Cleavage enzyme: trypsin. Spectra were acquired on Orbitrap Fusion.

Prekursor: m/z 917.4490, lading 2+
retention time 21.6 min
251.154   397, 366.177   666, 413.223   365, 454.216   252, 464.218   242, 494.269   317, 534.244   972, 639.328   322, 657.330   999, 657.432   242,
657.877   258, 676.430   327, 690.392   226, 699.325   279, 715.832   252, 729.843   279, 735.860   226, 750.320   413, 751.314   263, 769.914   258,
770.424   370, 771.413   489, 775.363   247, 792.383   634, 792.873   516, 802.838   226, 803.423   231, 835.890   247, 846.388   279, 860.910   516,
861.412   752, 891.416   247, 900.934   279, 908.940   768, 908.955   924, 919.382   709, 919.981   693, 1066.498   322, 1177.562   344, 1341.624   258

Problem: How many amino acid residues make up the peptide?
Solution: 15 residues in total.

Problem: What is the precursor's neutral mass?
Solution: Using (m/z − 1.00728) × 2, the mass is 1832.883 Da.

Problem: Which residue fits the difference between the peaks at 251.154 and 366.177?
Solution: That is a gap of 115.023, so it matches aspartate (D) (residue mass 115.027).

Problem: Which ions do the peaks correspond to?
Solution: 534.244 = y(4); 750.320 = y(6); 1177.562 = y(10); 792.383 = y(13)^2+; 860.910 = y(14)^2+; 251.154 = b(2); 366.177 = b(3); 494.269 = b(4); 657.330 = b(5); 770.424 = b(6); 846.388 = y(7)-NH3; 639.328 = b(5)-H2O; 908.940 = parent-NH3^2+; 861.412 = y(14)^2+ M+1

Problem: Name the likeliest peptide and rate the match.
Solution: LHDKYLNSITDETER (99%)